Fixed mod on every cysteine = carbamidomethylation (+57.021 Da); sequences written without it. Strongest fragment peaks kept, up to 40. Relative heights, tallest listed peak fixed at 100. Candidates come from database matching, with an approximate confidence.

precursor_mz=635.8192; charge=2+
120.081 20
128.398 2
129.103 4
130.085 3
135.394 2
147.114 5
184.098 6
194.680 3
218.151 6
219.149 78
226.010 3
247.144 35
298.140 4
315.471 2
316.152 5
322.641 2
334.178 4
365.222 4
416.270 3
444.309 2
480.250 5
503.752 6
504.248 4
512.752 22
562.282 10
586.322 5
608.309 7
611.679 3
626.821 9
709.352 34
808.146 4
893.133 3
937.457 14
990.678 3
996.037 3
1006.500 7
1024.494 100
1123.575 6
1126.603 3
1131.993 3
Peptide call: FVSK(+100.02)TQDFAK (90%)
Modified residues: succinylation on K4
Elemental formula: C58H87N13O19
Precursor mass error: -0.2 ppm
Share of listed intensity explained: 88%
Cleavages seen: 9 of 9
Protein's organism: Saccharomyces cerevisiae
Observed mass: 1269.624 Da
Specificity: one end was not made by the enzyme
Order not shown by the fragments: none
Fragment ions:
120.081  Imm-F
129.103  y1-H2O
130.085  y1-NH3
147.114  y1
218.151  y2
219.149  a2
247.144  b2
298.140  internal-SK(+100.02)-H2O
316.152  internal-SK(+100.02)
334.178  b3
365.222  y3
480.250  y4
503.752  y8-H2O^2+
504.248  y8-NH3^2+
512.752  y8^2+
562.282  b4
608.309  y5
626.821  p-H2O^2+
709.352  y6
937.457  y7
1006.500  y8-H2O
1024.494  y8
1123.575  y9

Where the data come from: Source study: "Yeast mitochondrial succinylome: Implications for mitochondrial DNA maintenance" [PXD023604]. Sample species: Saccharomyces cerevisiae. Sample details: material: mitochondria (mitoplasts); genotype: wild type; extract: anti-succinyllysine enrichment. The digesting enzyme was trypsin. Instrument and fragmentation method: LTQ Orbitrap Elite, HCD.